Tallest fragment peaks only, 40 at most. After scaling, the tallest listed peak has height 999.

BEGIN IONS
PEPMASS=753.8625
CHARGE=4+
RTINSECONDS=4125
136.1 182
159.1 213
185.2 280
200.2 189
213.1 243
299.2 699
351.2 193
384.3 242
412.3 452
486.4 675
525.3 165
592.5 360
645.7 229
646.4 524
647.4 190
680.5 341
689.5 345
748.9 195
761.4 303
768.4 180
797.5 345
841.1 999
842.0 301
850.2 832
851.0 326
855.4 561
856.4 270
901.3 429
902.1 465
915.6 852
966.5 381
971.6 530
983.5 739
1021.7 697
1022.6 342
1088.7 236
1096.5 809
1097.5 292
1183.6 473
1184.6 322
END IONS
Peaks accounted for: 646.4 -> y(6), 761.4 -> y(7), 971.6 -> y(9), 486.4 -> y(9) 2+, 1183.6 -> y(11), 592.5 -> y(11) 2+, 983.5 -> y(18) 2+, 645.7 -> b(10) 2+, 689.5 -> b(11) 2+, 850.2 -> b(14) 2+, 915.6 -> b(15) 2+, 1021.7 -> b(17) 2+, 797.5 -> b(13)-H2O 2+, 841.1 -> b(14)-H2O 2+, 647.4 -> y(6) M+1, 1184.6 -> y(11) M+1
Sequences that fit:
1) RRQFDEESLESFSSMPDPIDPTTVTK: highly likely
Molecular formula: C129H202N34O47S | Backbone bonds with an ion: 8 of 25 | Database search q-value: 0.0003 | Source protein: Pericentriolar material 1 protein (Pcm1, Q9R0L6) | Residues: 1247-1272 | Taxon: Mus musculus | Residues the ladder does not order: R1-S8, L9-E10, F12-S14, P16-D17, P18-I19, P21-K26

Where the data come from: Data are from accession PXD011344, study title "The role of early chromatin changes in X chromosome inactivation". Biological source: Mus musculus. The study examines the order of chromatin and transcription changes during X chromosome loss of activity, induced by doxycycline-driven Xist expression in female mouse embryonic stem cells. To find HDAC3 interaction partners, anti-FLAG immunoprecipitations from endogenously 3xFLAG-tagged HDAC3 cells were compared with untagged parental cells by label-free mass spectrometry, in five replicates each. Sample details: strain: TX1072 female embryonic stem cell line or derived clone; material: embryonic stem cell nuclear extract; extract: anti-FLAG immunoprecipitation, on-bead digest. Digested with trypsin. Setup: Orbitrap Fusion, HCD. The fragment scans are low resolution (about ±0.5 m/z).